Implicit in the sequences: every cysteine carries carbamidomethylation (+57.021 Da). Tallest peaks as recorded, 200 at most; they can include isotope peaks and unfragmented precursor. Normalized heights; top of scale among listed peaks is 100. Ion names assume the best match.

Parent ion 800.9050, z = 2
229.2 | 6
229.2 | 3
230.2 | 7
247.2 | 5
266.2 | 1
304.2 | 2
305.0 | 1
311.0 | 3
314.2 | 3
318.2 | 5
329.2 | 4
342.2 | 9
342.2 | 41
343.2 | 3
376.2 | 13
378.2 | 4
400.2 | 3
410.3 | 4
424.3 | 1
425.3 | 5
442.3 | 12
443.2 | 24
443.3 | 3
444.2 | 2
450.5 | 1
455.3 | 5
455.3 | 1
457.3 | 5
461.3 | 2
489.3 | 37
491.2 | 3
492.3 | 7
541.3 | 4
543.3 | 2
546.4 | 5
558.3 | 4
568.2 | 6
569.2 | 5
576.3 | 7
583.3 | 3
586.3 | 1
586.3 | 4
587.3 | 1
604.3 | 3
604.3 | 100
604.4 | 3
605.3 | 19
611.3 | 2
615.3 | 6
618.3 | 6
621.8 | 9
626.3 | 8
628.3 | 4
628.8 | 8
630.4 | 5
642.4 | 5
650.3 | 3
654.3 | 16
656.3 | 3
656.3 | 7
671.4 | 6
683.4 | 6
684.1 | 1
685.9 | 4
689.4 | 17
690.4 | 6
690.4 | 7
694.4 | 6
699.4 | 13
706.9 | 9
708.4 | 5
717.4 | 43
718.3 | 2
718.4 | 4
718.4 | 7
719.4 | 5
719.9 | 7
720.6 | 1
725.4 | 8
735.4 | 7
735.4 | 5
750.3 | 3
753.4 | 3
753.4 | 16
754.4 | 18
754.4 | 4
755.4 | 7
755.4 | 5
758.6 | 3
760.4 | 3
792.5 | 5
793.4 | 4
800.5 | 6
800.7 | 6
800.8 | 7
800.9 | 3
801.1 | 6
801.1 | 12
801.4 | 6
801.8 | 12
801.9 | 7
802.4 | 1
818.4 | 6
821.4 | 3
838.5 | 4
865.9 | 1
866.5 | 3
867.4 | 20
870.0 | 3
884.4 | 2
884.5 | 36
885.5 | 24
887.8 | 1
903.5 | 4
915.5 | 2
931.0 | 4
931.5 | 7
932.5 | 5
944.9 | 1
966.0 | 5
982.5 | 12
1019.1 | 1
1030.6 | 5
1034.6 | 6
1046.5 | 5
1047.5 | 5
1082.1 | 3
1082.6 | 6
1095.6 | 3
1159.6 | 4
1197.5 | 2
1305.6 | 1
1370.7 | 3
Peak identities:
442.3 y4
543.3 y5 +T
884.5 y8 +PED
229.2 b2 +DI
342.2 b3 +L
489.3 b4 +F
604.3 b5 +D
717.4 b6 +I
1159.6 b10
1370.7 b12 +PN
425.3 y4-NH3
866.5 y8-H2O
867.4 y8-NH3
1095.6 y10-NH3
586.3 b5-H2O
699.4 b6-H2O
314.2 a3
576.3 a5
689.4 a6
1030.6 a9
587.3 b5-H2O 13C
718.3 b6 13C
885.5 y8 13C
Candidates, best first:
- DILFDIPEDTPNVL (99%)
Modified residues: none | Formula: C73H113N15O25 | Precursor mass error: -4.8 ppm | Matched intensity: 41% | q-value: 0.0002 | Protein: Cerevisin (PRB1, P09232) | Residues: 567-580 | Precursor neutral mass: 1599.795 Da | Peptide ends: one end was not made by the enzyme | Order not fixed by the main ion series: D1-I2, P7-D9, P11-N12, V13-L14

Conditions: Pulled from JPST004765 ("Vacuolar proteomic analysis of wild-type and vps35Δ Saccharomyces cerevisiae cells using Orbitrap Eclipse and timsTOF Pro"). The sample is from Saccharomyces cerevisiae. Sample conditions: strain: BY4741; material: isolated vacuoles; genotype: wild type; time: stationary phase. Protein digestion was performed with trypsin. Fragments were measured at unit resolution, so match them within 0.5 m/z.